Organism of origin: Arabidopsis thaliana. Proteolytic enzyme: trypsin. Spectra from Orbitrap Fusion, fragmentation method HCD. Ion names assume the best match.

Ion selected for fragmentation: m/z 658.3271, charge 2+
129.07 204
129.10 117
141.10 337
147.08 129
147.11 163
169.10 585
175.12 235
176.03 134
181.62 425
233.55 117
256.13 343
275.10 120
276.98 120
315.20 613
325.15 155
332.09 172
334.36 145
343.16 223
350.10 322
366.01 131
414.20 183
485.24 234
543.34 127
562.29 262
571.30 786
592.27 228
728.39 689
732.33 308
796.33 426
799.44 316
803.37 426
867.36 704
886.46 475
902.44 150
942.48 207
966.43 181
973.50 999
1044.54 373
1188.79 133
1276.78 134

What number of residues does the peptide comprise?
Peptide length = 15 residues.

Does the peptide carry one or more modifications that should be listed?
No.

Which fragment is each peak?
973.50 → y11
571.30 → y13++
728.39 → y8
315.20 → y3
169.10 → internal PA
886.46 → y10
1044.54 → y12
256.13 → internal SPA
141.10 → internal PA-CO
799.44 → y9
562.29 → y13-H2O++
485.24 → internal PASSAA
343.16 → b4
414.20 → internal PASSA
147.11 → y1
325.15 → b4-H2O
147.08 → a2
129.10 → y1-H2O

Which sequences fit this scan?
  SSPASSAAPSSAPAK (very strong, 99%)

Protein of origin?
ATP synthase subunit beta-1, mitochondrial (At5g08670, P83483), residues 54 to 68; the same sequence is also encoded elsewhere (other genes: 4).